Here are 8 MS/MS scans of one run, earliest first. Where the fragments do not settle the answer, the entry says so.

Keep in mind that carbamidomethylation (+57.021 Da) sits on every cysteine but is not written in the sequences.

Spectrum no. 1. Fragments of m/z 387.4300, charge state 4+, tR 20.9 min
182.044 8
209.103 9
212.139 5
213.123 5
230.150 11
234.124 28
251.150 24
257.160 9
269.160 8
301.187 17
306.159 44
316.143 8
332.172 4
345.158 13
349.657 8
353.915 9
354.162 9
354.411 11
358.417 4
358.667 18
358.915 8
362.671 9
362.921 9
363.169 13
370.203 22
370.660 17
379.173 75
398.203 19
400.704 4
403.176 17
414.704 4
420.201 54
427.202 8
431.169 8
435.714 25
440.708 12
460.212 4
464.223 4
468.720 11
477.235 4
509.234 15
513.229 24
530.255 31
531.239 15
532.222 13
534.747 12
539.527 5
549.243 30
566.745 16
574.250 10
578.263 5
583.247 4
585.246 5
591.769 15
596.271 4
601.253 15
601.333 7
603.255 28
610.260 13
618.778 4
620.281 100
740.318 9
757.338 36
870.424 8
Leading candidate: KTANDM[Oxidation]IHAENMR, probable, 90%
Mods: oxidation on M6; Bonds covered: 10 of 12; Protein match: Moesin (MSN, P26038); Protein positions: 538-550
Fragment matches: 209.103 int HA | 212.139 b2-H2O+ | 213.123 b2-NH3+ | 230.150 b2+ | 251.150 int IH | 301.187 b3+ | 306.159 y2+ | 370.660 y6-NH3++ | 379.173 y6++ | 398.203 b4-NH3+ | 403.176 y3-NH3+ | 420.201 y3+ | 427.202 y7-NH3++ | 435.714 y7++ | 464.223 b8++ | 477.235 y8-CH4SO++ | 509.234 y8++ | 513.229 b5-NH3+ | 530.255 b5+ | 531.239 y4-H2O+ | 532.222 y4-NH3+ | 534.747 y9-CH4SO++ | 549.243 y4+ | 566.745 y9++ | 603.255 y5-NH3+ | 620.281 y5+ | 740.318 y6-NH3+ | 757.338 y6+ | 870.424 y7+

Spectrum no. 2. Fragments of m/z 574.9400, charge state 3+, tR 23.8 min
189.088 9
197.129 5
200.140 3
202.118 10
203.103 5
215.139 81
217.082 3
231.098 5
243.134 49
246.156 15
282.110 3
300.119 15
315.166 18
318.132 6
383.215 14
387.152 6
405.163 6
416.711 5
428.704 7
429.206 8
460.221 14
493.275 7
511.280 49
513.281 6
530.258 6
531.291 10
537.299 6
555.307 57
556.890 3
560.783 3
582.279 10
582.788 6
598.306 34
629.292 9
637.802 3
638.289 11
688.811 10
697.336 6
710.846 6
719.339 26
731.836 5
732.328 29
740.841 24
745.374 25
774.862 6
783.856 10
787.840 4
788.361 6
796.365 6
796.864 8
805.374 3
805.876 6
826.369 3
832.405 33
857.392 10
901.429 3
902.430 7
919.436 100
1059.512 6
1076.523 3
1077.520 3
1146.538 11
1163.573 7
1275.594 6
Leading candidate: LESTESR[Deamidated]SSFSQHAR, confident, 99%
Mods: citrullination on R7; Bonds covered: 13 of 14; Protein match: Prelamin-A/C (LMNA, P02545); Protein positions: 421-435
Fragment matches: 189.088 int ST | 203.103 int TE-CO | 215.139 a2+ | 217.082 int ES | 231.098 int TE | 243.134 b2+ | 246.156 y2+ | 300.119 int EST-H2O | 318.132 int EST | 383.215 y3+ | 405.163 int STES | 416.711 y7++ | 460.221 y8++ | 511.280 y4+ | 530.258 y9-NH3++ | 582.279 y10++ | 598.306 y5+ | 637.802 y11-H2O++ | 638.289 y11-NH3++ | 688.811 y12-NH3++ | 697.336 y12++ | 731.836 y13-H2O++ | 732.328 y13-NH3++ | 740.841 y13++ | 745.374 y6+ | 774.862 b14++ | 796.365 y14-H2O++ | 796.864 y14-NH3++ | 805.374 y14++ | 805.876 y14++ isotope | 832.405 y7+ | 901.429 y8-H2O+ | 919.436 y8+ | 1059.512 y9-NH3+ | 1076.523 y9+ | 1077.520 y9+ isotope | 1146.538 y10-NH3+ | 1163.573 y10+

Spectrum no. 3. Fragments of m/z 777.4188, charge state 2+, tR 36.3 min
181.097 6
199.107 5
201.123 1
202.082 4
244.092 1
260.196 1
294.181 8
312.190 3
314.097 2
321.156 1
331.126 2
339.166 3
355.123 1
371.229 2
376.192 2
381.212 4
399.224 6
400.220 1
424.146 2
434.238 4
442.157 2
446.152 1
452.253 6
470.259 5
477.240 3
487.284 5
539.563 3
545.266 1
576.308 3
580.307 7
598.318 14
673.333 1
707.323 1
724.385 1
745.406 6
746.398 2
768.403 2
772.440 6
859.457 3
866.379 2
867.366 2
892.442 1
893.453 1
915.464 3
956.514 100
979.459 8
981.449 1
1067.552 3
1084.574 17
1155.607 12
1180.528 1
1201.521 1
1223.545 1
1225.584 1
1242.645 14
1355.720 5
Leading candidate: PTLSAQPSPVVTSGGR, confident, 99%
Mods: none; Bonds covered: 10 of 15; Protein match: Leukocyte immunoglobulin-like receptor subfamily B member 2 (LILRB2, Q8N423); Protein positions: 124-139
Fragment matches: 181.097 b2-H2O+ | 199.107 b2+ | 201.123 int LS | 202.082 int SGG | 294.181 b3-H2O+ | 312.190 b3+ | 371.229 a4+ | 376.192 y4+ | 381.212 b4-H2O+ | 399.224 b4+ | 400.220 int LSAQ | 452.253 b5-H2O+ | 470.259 b5+ | 477.240 y5+ | 576.308 y6+ | 580.307 b6-H2O+ | 598.318 b6+ | 768.403 precursor-H2O++ | 772.440 y8+ | 859.457 y9+ | 956.514 y10+ | 1067.552 y11-NH3+ | 1084.574 y11+ | 1155.607 y12+ | 1242.645 y13+ | 1355.720 y14+

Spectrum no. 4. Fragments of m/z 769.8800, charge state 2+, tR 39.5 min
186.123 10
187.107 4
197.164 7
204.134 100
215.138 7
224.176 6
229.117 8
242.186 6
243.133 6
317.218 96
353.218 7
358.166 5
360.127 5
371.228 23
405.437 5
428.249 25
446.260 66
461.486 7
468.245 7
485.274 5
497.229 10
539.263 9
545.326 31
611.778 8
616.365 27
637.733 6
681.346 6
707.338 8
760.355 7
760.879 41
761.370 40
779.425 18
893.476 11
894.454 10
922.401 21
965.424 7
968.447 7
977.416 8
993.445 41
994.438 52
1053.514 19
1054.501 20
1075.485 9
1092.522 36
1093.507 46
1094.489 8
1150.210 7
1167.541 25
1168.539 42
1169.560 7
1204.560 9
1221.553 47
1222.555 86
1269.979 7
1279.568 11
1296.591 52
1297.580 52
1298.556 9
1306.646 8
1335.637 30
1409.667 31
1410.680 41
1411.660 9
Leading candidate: KLENCN[Deamidated]YAVELGK, possible, 45% / KLEN[Deamidated]CNYAVELGK, unlikely, 35% / KIEN[Deamidated]CNYAVELGK, unlikely, 15%
Fragment matches (top candidate): 186.123 y2-H2O+ | 187.107 y2-NH3+ | 204.134 y2+ | 215.138 int LE-CO | 224.176 b2-H2O+ | 229.117 int VE | 242.186 b2+ | 243.133 int LE | 317.218 y3+ | 353.218 b3-H2O+ | 371.228 b3+ | 428.249 y4-H2O+ | 446.260 y4+ | 468.245 b4-NH3+ | 485.274 b4+ | 545.326 y5+ | 611.778 b10++ | 616.365 y6+ | 760.879 precursor-H2O++ | 761.370 precursor-NH3++ | 779.425 y7+ | 894.454 y8+ | 977.416 b8-NH3+ | 994.438 b8+ | 1054.501 y9+ | 1075.485 b9-H2O+ | 1093.507 b9+ | 1168.539 y10+ | 1204.560 b10-H2O+ | 1222.555 b10+ | 1279.568 y11-H2O+ | 1297.580 y11+ | 1335.637 b11+ | 1410.680 y12+

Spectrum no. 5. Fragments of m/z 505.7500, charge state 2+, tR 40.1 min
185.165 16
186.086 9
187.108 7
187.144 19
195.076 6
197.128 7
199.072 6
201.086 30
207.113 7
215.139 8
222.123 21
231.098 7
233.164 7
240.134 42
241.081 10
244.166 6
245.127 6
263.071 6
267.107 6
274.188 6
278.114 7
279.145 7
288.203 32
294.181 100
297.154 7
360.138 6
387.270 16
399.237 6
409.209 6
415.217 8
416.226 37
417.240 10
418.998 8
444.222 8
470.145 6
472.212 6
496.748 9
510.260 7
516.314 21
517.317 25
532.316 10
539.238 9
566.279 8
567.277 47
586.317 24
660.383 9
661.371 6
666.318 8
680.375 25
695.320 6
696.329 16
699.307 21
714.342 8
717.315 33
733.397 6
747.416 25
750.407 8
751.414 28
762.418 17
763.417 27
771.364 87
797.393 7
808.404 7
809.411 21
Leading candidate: [Gln->pyro-Glu]-QKGFGTDFK, confident, 99%
Mods: cyclisation to pyroglutamate on the N-terminus; Bonds covered: 6 of 8; Protein match: Beta-hexosaminidase subunit beta (HEXB, P07686); Protein positions: 373-381
Fragment matches: 222.123 b2-H2O+ | 240.134 b2+ | 279.145 b3-H2O+ | 294.181 y2+ | 297.154 b3+ | 409.209 y3+ | 416.226 a4+ | 444.222 b4+ | 496.748 precursor-H2O++ | 510.260 y4+ | 567.277 y5+ | 696.329 y6-H2O+ | 699.307 b7-H2O+ | 714.342 y6+ | 717.315 b7+ | 771.364 y7+

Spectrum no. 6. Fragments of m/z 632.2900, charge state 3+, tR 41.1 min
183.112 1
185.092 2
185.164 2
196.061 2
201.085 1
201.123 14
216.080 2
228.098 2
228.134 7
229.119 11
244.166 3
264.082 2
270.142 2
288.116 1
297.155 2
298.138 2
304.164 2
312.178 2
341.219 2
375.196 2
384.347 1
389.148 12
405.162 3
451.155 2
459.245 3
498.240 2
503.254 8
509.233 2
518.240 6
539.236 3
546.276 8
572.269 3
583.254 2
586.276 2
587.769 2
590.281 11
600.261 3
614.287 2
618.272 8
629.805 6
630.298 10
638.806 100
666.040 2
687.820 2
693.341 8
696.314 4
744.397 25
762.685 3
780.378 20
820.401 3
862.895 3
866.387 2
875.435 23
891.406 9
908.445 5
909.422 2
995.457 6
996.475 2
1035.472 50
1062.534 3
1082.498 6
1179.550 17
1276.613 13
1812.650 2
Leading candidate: LGGSTSDPPSSQSFSFHR via the M+1 peak, probable, 90%
Mods: none; Bonds covered: 12 of 17; Protein match: Beta-1-syntrophin (SNTB1, Q13884); Protein positions: 222-239
Fragment matches: 185.092 int PS | 228.134 b3+ | 297.155 b4-H2O+ | 312.178 y2+ | 459.245 y3+ | 498.240 y8++ | 503.254 b6+ | 546.276 y4+ | 590.281 y10++ | 600.261 b7-H2O+ | 618.272 b7+ | 629.805 y11-H2O++ | 630.298 y11-NH3++ | 638.806 y11++ | 693.341 y5+ | 696.314 y12++ | 780.378 y6+ | 891.406 y7-NH3+ | 908.445 y7+ | 995.457 y8+ | 1082.498 y9+ | 1179.550 y10+ | 1276.613 y11+

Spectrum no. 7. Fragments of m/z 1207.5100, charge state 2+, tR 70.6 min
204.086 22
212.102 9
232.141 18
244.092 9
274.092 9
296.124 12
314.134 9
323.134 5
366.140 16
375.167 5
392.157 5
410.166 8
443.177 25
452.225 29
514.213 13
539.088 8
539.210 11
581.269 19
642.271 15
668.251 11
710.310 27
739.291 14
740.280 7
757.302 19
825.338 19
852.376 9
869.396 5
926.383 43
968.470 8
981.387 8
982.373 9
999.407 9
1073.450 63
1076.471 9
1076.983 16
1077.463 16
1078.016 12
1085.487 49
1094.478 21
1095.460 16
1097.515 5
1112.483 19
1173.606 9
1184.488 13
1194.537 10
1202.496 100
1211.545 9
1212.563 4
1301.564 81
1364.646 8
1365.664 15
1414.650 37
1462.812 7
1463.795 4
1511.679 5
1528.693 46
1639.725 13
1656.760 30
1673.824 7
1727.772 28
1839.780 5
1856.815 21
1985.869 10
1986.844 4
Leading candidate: ENPSEEAQNLVEFTDEEGYGR via the M+1 peak, probable, 90%
Mods: none; Bonds covered: 16 of 20; Protein match: Splicing factor 3A subunit 3 (SF3A3, Q12874); Protein positions: 118-138
Fragment matches: 212.102 int NP | 232.141 y2+ | 244.092 b2+ | 296.124 int PSE-H2O | 314.134 int PSE | 323.134 b3-H2O+ | 410.166 b4-H2O+ | 443.177 int PSEE | 452.225 y4+ | 514.213 int PSEEA | 539.210 b5-H2O+ | 581.269 y5+ | 642.271 y11-H2O++ | 668.251 b6-H2O+ | 710.310 y6+ | 739.291 b7-H2O+ | 740.280 b7-NH3+ | 757.302 b7+ | 825.338 y7+ | 926.383 y8+ | 981.387 b9-H2O+ | 982.373 b9-NH3+ | 999.407 b9+ | 1073.450 y9+ | 1076.471 y19-H2O++ | 1076.983 y19-NH3++ | 1085.487 y19++ | 1094.478 b10-H2O+ | 1095.460 b10-NH3+ | 1112.483 b10+ | 1184.488 y10-H2O+ | 1194.537 b11-NH3+ | 1202.496 y10+ | 1211.545 b11+ | 1301.564 y11+ | 1414.650 y12+ | 1511.679 y13-NH3+ | 1528.693 y13+ | 1639.725 y14-NH3+ | 1656.760 y14+ | 1727.772 y15+ | 1839.780 y16-NH3+ | 1856.815 y16+ | 1985.869 y17+

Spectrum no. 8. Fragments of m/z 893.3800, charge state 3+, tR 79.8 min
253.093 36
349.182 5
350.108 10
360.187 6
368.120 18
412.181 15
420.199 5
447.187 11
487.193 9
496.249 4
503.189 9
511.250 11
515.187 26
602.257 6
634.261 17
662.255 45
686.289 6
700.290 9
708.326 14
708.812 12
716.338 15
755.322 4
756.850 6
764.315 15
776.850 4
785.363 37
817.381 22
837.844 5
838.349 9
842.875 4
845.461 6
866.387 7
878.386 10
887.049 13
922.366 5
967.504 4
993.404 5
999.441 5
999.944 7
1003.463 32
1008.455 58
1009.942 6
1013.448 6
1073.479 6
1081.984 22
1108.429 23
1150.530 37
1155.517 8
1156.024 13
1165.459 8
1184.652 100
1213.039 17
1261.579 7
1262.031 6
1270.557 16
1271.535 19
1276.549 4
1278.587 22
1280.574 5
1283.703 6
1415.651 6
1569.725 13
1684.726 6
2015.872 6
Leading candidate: HDDFFPYADGPHQFWTGYFSSR via the M+1 peak, probable, 90%
Mods: none; Bonds covered: 18 of 21; Protein match: Lysosomal alpha-mannosidase (MAN2B1, O00754); Protein positions: 374-395
Fragment matches: 253.093 b2+ | 349.182 y3+ | 350.108 b3-H2O+ | 368.120 b3+ | 420.199 int GPHQ | 447.187 int PYAD | 487.193 a4+ | 496.249 y4+ | 515.187 b4+ | 634.261 a5+ | 662.255 b5+ | 700.290 b12++ | 708.326 y11++ | 716.338 y6+ | 755.322 b13-H2O++ | 756.850 y12++ | 764.315 b13++ | 776.850 y13-NH3++ | 785.363 y13++ | 817.381 y7+ | 837.844 b14++ | 838.349 b14++ isotope | 842.875 y14++ | 878.386 y15++ | 887.049 precursor-H2O+++ | 922.366 b7+ | 993.404 b8+ | 999.441 y17-H2O++ | 999.944 y17-NH3++ | 1003.463 y8+ | 1008.455 y17++ | 1009.942 b17++ | 1073.479 y18-NH3++ | 1081.984 y18++ | 1108.429 b9+ | 1150.530 y9+ | 1155.517 y19++ | 1156.024 y19++ isotope | 1165.459 b10+ | 1213.039 y20++ | 1261.579 y10-NH3+ | 1262.031 y21-NH3++ | 1270.557 y21++ | 1278.587 y10+ | 1415.651 y11+ | 1569.725 y13+ | 1684.726 y14+ | 2015.872 y17+

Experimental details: The sample under study is from Homo sapiens. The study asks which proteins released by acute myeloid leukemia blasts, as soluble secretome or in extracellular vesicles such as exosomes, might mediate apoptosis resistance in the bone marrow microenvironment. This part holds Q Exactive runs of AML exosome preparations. Sample conditions: material: exosomes (extracellular vesicles) from AML blasts; clinical group: acute myeloid leukemia; method: LC-MS/MS, Q Exactive. For digestion, trypsin was used. Tandem mass spectra were obtained by HCD.